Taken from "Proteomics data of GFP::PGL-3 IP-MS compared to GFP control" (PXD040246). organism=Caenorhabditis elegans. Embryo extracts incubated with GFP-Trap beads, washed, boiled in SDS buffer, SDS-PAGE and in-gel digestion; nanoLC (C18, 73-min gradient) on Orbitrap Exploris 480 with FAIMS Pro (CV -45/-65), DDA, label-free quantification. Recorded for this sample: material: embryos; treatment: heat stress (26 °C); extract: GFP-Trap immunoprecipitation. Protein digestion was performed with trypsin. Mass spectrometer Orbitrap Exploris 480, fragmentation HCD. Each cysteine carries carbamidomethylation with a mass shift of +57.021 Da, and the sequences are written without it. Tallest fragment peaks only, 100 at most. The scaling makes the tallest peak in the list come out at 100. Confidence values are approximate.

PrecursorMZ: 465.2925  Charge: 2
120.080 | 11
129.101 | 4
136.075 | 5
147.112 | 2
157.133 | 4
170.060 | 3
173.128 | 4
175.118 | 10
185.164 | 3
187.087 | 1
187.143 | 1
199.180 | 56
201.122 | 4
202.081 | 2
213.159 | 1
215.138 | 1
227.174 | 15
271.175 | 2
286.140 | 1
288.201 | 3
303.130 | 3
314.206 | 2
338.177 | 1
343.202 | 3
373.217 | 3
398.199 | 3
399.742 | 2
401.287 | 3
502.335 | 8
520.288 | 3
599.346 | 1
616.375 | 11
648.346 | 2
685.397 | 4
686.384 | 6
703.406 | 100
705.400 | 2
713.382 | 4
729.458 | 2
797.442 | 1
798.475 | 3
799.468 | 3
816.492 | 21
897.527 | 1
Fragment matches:
  175.118 y(1) +R
  288.201 y(2) +L
  401.287 y(3) +I
  502.335 y(4) +T
  616.375 y(5) +N
  703.406 y(6) +S
  816.492 y(7) +L
  227.174 b(2) +LL
  314.206 b(3) +S
  271.175 y(2)-NH3
  599.346 y(5)-NH3
  685.397 y(6)-H2O
  686.384 y(6)-NH3
  343.202 y(6)-H2O++
  798.475 y(7)-H2O
  799.468 y(7)-NH3
  399.742 y(7)-H2O++
  199.180 a(2)
  173.128 int. LS-CO
  187.143 int. TI-CO
  201.122 int. LS
  202.081 int. SN
  215.138 int. TI
  303.130 int. SNT
Ranked matches: {"LLSNTILR": 0.99}
Mods: none
Theoretical neutral mass: 928.5706 Da
Explained intensity: 83%
Cleavages seen: 7 of 7
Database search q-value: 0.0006
Order not fixed by the main ion series: none